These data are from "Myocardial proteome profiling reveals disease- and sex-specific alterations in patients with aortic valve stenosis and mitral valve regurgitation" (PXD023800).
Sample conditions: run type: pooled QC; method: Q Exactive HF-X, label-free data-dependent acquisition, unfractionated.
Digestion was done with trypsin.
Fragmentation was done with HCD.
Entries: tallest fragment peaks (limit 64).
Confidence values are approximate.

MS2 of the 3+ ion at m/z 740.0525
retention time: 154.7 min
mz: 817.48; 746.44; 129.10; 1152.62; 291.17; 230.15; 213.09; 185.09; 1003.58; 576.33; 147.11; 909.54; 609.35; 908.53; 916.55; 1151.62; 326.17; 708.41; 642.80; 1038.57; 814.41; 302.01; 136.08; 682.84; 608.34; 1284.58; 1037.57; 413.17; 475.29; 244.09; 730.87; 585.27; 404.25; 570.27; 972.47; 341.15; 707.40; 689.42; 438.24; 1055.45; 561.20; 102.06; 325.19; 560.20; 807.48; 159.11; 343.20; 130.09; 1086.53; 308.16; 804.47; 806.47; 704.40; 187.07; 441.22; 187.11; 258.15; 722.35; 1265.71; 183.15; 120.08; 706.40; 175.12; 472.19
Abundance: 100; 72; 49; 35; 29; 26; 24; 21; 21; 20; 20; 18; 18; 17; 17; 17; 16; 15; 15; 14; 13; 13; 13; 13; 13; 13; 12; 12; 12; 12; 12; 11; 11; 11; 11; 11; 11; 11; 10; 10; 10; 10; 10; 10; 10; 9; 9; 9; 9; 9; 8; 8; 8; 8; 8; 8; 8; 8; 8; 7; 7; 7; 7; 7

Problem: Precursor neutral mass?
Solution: It comes to 2217.136 Da, via (m/z − 1.00728) × 3.

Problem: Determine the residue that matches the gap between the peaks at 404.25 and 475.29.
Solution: The spacing comes out at 71.04. That corresponds to alanine (A), residue mass 71.04.

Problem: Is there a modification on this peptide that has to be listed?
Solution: The answer is no.

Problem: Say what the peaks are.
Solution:
  102.06 imm(E)
  129.10 y1-H2O
  130.09 y1-NH3
  147.11 y1
  187.07 int(GE)
  187.11 y2-NH3
  230.15 b2
  244.09 int(QD)
  258.15 int(SVA)
  291.17 y3
  341.15 int(PQD)
  343.20 int(AGIT)
  404.25 y4
  438.24 b4-NH3
  472.19 int(PQDM)
  475.29 y5
  576.33 y6
  585.27 int(PQDMI)
  642.80 b13-H2O^2+
  689.42 y7
  746.44 y8
  814.41 b7
  817.48 y9
  916.55 y10
  972.47 b9
  1003.58 y11
  1086.53 b11
  1284.58 b13-H2O

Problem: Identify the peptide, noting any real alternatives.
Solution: TKPQDMISAGGESVAGITAISGK - 99%